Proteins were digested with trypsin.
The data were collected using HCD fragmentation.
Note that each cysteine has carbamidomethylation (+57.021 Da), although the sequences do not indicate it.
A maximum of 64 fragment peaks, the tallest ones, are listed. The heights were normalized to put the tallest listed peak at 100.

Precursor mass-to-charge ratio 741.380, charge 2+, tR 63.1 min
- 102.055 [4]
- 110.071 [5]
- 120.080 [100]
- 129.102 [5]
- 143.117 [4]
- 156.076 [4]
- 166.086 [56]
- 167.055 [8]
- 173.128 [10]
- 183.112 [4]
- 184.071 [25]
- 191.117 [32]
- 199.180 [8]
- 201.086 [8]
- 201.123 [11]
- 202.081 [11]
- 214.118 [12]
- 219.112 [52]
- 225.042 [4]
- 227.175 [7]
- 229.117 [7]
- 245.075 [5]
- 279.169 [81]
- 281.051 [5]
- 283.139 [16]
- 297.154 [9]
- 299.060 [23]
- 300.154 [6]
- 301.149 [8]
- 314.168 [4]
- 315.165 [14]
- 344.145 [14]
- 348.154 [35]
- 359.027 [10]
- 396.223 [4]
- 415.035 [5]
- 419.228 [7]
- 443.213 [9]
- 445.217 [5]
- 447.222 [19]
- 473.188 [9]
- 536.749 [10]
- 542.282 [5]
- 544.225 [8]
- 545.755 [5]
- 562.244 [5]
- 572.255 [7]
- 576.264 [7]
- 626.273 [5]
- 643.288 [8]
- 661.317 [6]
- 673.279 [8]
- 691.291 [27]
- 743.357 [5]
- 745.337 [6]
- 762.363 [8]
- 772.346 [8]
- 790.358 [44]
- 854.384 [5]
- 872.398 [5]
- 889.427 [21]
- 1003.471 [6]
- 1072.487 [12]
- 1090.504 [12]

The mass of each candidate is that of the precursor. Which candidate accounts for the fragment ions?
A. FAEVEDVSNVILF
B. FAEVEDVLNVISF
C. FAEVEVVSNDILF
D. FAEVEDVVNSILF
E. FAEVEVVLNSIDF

Option D: FAEVEDVVNSILF. Per candidate, the matched b and y ions number 9 for A, 7 for B, 7 for C, 11 for D and 5 for E.

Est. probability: 99%
Assigned peaks: [(166.086, "y1"), (279.169, "y2"), (219.112, "b2"), (348.154, "b3"), (447.222, "b4"), (576.264, "b5"), (691.291, "b6"), (790.358, "b7"), (889.427, "b8"), (1003.471, "b9"), (1090.504, "b10"), (673.279, "b6-H2O"), (772.346, "b7-H2O"), (1072.487, "b10-H2O"), (191.117, "a2"), (419.228, "a4"), (762.363, "a7"), (173.128, "internal SI-CO"), (183.112, "internal SI-H2O"), (184.071, "internal NS-H2O"), (199.180, "internal IL-CO"), (201.086, "internal AE"), (201.123, "internal SI"), (202.081, "internal NS"), (214.118, "internal VN"), (227.175, "internal IL"), (229.117, "internal EV"), (245.075, "internal ED"), (283.139, "internal VNS-H2O"), (297.154, "internal NSI-H2O"), (300.154, "internal AEV"), (301.149, "internal VNS"), (314.168, "internal DVV"), (315.165, "internal NSI"), (344.145, "internal VED"), (443.213, "internal VEDV"), (473.188, "internal EVED"), (102.055, "Imm-E"), (120.080, "Imm-F")]